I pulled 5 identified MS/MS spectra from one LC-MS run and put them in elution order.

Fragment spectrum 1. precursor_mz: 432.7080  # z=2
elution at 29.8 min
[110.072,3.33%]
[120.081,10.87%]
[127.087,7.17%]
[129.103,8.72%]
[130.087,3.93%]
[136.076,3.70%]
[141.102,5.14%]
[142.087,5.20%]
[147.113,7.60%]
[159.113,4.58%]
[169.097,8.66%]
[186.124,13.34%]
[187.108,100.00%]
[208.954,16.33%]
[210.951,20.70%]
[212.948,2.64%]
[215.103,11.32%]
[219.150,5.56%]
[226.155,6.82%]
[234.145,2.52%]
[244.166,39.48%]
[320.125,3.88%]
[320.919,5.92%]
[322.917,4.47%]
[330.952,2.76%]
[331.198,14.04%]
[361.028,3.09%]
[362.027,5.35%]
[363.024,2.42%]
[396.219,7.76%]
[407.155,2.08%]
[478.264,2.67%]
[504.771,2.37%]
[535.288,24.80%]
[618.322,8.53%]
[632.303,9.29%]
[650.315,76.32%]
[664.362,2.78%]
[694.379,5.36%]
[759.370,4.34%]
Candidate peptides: {"N[Deamidated]VDGFSPK": "very high, 99%"}
Annotation:
- 120.081: F immonium
- 129.103: y1-H2O
- 130.087: y1-NH3
- 147.113: y1
- 187.108: a2
- 215.103: b2
- 226.155: y2-H2O
- 244.166: y2
- 320.125: internal-DGF
- 331.198: y3
- 407.155: internal-DGFS
- 478.264: y4
- 535.288: y5
- 632.303: y6-H2O
- 650.315: y6

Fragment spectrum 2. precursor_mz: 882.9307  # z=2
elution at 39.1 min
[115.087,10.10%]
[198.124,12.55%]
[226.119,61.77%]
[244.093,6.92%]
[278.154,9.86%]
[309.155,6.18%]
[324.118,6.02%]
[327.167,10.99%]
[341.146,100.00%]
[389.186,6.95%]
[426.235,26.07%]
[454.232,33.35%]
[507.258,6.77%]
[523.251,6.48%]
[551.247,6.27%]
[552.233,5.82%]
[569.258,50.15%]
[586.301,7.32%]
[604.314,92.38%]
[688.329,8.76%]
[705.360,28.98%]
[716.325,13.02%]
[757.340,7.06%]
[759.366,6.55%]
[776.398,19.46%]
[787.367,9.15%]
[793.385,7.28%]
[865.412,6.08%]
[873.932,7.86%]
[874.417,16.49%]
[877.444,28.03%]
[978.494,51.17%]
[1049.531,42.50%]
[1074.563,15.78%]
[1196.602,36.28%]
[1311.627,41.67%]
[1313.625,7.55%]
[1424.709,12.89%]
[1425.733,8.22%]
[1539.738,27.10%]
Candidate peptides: {"PQDIDFATTATPTQMK": "very high, 99%"}
Annotation:
- 198.124: a2
- 226.119: b2
- 244.093: internal-QD
- 278.154: y2
- 309.155: internal-PTQ-H2O
- 324.118: b3-NH3
- 327.167: internal-PTQ
- 341.146: b3
- 389.186: y3-NH3
- 426.235: a4
- 454.232: b4
- 507.258: y4
- 551.247: b5-H2O
- 552.233: b5-NH3
- 569.258: b5
- 586.301: y5-H2O
- 604.314: y5
- 688.329: y6-NH3
- 705.360: y6
- 716.325: b6
- 759.366: y7-NH3
- 776.398: y7
- 787.367: b7
- 874.417: prec-NH3^2
- 877.444: y8
- 978.494: y9
- 1049.531: y10
- 1196.602: y11
- 1311.627: y12
- 1424.709: y13
- 1539.738: y14

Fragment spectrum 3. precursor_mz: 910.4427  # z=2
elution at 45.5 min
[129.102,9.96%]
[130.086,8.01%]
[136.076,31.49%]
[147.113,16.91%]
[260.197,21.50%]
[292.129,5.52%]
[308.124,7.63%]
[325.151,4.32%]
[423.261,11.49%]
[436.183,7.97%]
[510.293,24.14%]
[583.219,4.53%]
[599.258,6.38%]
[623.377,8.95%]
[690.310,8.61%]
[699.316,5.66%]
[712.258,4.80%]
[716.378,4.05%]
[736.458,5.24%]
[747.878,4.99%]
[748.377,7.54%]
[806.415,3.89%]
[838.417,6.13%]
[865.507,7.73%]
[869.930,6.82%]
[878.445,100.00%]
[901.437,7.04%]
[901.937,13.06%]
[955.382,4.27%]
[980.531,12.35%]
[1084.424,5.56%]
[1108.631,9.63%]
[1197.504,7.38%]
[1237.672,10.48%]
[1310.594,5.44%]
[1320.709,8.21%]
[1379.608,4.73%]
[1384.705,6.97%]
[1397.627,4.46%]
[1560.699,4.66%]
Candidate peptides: {"SGYQM[Oxidation]EKDELLSYIK": "very high, 99%"}
Annotation:
- 129.102: y1-H2O
- 130.086: y1-NH3
- 136.076: Y immonium
- 147.113: y1
- 260.197: y2
- 292.129: internal-YQ
- 308.124: b3
- 423.261: y3
- 436.183: b4
- 510.293: y4
- 583.219: b5
- 599.258: b10^2
- 623.377: y5
- 690.310: b12-H2O^2
- 699.316: b12^2
- 712.258: b6
- 736.458: y6
- 747.878: y12-H2O^2
- 748.377: y12-NH3^2
- 806.415: y13-CH4SO^2
- 838.417: y13^2
- 865.507: y7
- 878.445: prec-CH4SO^2
- 901.437: prec-H2O^2
- 901.937: prec-NH3^2
- 955.382: b8
- 980.531: y8
- 1084.424: b9
- 1108.631: y9
- 1197.504: b10
- 1237.672: y10
- 1310.594: b11
- 1320.709: y11-CH4SO
- 1379.608: b12-H2O
- 1384.705: y11
- 1397.627: b12
- 1560.699: b13

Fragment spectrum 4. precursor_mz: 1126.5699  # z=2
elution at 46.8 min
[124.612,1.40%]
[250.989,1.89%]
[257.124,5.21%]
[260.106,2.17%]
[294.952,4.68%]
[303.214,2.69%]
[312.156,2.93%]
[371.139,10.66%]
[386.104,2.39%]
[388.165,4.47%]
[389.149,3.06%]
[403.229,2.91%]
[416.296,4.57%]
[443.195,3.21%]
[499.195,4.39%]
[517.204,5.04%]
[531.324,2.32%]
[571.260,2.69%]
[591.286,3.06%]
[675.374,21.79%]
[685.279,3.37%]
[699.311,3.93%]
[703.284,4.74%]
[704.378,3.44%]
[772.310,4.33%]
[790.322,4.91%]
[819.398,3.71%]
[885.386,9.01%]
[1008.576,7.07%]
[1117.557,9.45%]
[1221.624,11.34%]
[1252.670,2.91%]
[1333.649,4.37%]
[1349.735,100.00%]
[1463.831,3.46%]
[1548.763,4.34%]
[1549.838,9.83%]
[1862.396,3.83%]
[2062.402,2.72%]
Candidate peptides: {"EMQQWSIPPFPVSGHDIRK": "very high, 99%"}
Annotation:
- 257.124: internal-QQ
- 260.106: internal-MQ
- 303.214: y2
- 371.139: b3-H2O
- 388.165: internal-MQQ
- 389.149: b3
- 416.296: y3
- 499.195: b4-H2O
- 517.204: b4
- 531.324: y4
- 675.374: y12^2
- 685.279: b5-H2O
- 703.284: b5
- 772.310: b6-H2O
- 790.322: b6
- 885.386: b7-H2O
- 1008.576: y9
- 1117.557: prec-H2O^2
- 1252.670: y11
- 1349.735: y12
- 1549.838: y14

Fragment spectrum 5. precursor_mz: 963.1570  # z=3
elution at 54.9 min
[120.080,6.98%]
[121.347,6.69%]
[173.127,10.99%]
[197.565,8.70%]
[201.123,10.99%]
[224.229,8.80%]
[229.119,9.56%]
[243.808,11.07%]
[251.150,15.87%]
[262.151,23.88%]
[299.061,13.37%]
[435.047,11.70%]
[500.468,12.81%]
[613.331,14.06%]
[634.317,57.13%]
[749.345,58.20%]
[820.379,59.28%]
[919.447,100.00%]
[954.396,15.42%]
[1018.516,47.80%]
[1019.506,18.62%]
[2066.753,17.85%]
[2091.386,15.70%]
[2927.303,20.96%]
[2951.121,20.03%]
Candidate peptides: {"EVLFLHVNDGSSLESLQVVADSGLDSR selected as M+1": "high, 90%"}
Annotation:
- 120.080: F immonium
- 201.123: a2
- 229.119: b2
- 251.150: internal-LH
- 262.151: y2
- 634.317: y6
- 749.345: y7
- 820.379: y8
- 919.447: y9
- 1018.516: y10

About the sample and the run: In terms of species, the sample is from Homo sapiens. Digestion: trypsin. The data were collected using HCD fragmentation.